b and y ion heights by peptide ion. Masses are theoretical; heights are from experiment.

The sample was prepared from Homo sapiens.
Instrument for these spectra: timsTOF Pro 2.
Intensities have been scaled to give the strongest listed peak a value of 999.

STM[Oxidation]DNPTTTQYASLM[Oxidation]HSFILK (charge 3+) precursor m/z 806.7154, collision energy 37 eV
336.12 633 = b3; 373.28 614 = y3; 451.15 589 = b4; 565.19 999 = b5
744.44 794 = y6; 777.90 658 = y13²⁺; 891.48 199 = y7; 927.48 993 = y16²⁺
984.50 862 = y17²⁺; 1042.01 478 = y18²⁺; 1091.59 267 = y9; 1093.45 465 = b10
1115.53 677 = y19²⁺; 1162.63 341 = y10; 1325.69 410 = y11

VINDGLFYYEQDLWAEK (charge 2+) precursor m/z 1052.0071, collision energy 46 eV
327.20 444 = b3; 347.19 999 = y3; 442.23 456 = b4; 499.25 584 = b5
533.27 584 = y4; 612.34 601 = b6; 646.36 469 = y5; 759.40 514 = b7
761.38 991 = y6; 889.44 203 = y7; 922.47 390 = b8; 1018.48 614 = y8
1085.53 274 = b9; 1181.55 568 = y9; 1214.57 303 = b10; 1344.61 133 = y10
1491.68 299 = y11; 1661.78 369 = y13

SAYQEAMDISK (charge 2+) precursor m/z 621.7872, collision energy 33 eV
322.14 357 = b3; 347.23 311 = y3; 450.20 42 = b4; 462.26 665 = y4
579.24 819 = b5; 593.30 427 = y5; 650.28 507 = b6; 664.33 692 = y6
793.38 999 = y7; 896.35 350 = b8; 921.43 311 = y8; 1084.50 403 = y9
1155.54 284 = y10

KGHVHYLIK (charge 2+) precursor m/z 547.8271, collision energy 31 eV
260.20 735 = y2; 422.25 999 = b4; 673.40 735 = y5; 772.47 347 = y6
835.46 482 = b7; 909.53 300 = y7; 948.54 429 = b8; 966.55 488 = y8

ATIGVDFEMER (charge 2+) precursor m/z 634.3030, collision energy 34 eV
343.20 999 = b4; 435.20 458 = y3; 557.29 523 = b6; 564.24 321 = y4
711.31 589 = y5; 826.34 678 = y6; 925.41 422 = y7; 982.43 939 = y8
1095.51 660 = y9

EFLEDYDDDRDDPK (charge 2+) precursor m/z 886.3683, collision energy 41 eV
244.17 999 = y2; 630.32 392 = y5; 745.35 459 = y6; 1138.46 999 = y9
1253.49 484 = y10; 1528.57 326 = b12

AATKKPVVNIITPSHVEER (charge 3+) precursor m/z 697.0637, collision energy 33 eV
304.16 390 = y2; 372.22 411 = b4; 378.69 631 = y6²⁺; 427.21 699 = y7²⁺
433.20 529 = y3; 455.28 775 = b9²⁺; 477.74 89 = y8²⁺; 500.32 889 = b5
511.82 563 = b10²⁺; 534.28 631 = y9²⁺; 568.36 491 = b11²⁺; 618.89 466 = b12²⁺
647.84 830 = y11²⁺; 669.33 368 = y5; 696.44 174 = b7; 697.38 690 = y12²⁺
710.93 555 = b14²⁺; 756.36 436 = y6; 795.44 474 = y14²⁺; 853.42 999 = y7
859.48 660 = y15²⁺; 909.55 220 = b9; 954.46 825 = y8; 958.04 517 = b18²⁺
1022.64 508 = b10; 1067.55 478 = y9; 1135.72 233 = b11; 1236.77 279 = b12

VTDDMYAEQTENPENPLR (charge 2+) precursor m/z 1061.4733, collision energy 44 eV
385.26 722 = y3; 499.30 392 = y4; 562.22 999 = b5; 628.34 486 = y5
725.28 596 = b6; 725.39 225 = y6; 796.32 596 = b7; 839.44 565 = y7
925.36 507 = b8; 968.48 664 = y8; 1053.42 565 = b9; 1069.53 256 = y9
1154.47 455 = b10; 1197.59 565 = y10; 1283.51 288 = b11; 1326.63 413 = y11
1397.55 303 = b12; 1397.67 502 = y12; 1623.65 502 = b14

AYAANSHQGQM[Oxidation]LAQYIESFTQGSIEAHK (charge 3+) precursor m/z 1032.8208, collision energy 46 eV
355.21 650 = y3; 484.25 318 = y4; 578.26 513 = b6; 588.25 411 = b11²⁺
644.79 420 = b12²⁺; 667.32 619 = y12²⁺; 680.31 331 = b13²⁺; 684.37 420 = y6
715.32 557 = b7; 723.86 530 = y13²⁺; 741.39 190 = y7; 744.34 681 = b14²⁺
825.87 544 = b15²⁺; 843.37 287 = b8; 869.43 544 = y15²⁺; 869.45 221 = y8
882.41 720 = b16²⁺; 970.50 318 = y9; 1028.45 999 = b10; 1035.00 752 = y18²⁺
1114.51 716 = b20²⁺; 1117.56 97 = y10; 1178.54 133 = b21²⁺; 1204.60 141 = y11
1303.62 809 = y23²⁺; 1333.64 345 = y12; 1359.61 420 = b13; 1446.72 442 = y13
1487.67 102 = b14; 1609.79 376 = y14; 1650.73 248 = b15